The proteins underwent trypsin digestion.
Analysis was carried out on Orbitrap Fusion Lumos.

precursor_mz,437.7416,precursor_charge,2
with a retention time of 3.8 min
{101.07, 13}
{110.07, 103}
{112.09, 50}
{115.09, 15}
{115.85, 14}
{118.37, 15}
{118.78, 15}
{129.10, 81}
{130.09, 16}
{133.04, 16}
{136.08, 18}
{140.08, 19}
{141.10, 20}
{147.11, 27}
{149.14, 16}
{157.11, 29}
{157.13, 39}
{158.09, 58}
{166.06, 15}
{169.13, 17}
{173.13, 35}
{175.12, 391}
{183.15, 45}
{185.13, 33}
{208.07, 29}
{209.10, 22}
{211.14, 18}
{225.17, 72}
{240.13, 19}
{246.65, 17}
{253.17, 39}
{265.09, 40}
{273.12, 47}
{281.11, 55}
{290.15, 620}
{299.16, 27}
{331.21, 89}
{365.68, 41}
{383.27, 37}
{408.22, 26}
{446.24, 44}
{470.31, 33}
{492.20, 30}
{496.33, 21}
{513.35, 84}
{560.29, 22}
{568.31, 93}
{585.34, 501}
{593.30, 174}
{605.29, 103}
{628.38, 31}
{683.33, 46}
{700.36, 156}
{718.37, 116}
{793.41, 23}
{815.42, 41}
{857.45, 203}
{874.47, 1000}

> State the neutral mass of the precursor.
The calculation (m/z − 1.00728) × 2 returns 873.469 Da.

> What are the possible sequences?
RLLSDDR [99%]

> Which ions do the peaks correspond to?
{"precursor": 874.47, "y2": 290.15, "b5": 585.34, "y1": 175.12, "b6": 700.36, "y6": 718.37, "y5": 605.29, "b5-NH3": 568.31, "y1-NH3": 158.09, "imm(R-NH3)": 112.09, "y2-NH3": 273.12, "b6-NH3": 683.33, "b2-NH3": 253.17, "b3": 383.27, "b4": 470.31, "y4": 492.20, "y1-H2O": 157.11}

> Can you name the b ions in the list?
b3, b4, b5 and b6.

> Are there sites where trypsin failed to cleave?
1; cleavage was missed after R1.

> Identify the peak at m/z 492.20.
The peak at m/z 492.20 belongs to y4, i.e. the last 4 residues (SDDR), charge 1+.

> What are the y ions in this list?
y1, y2, y4, y5 and y6.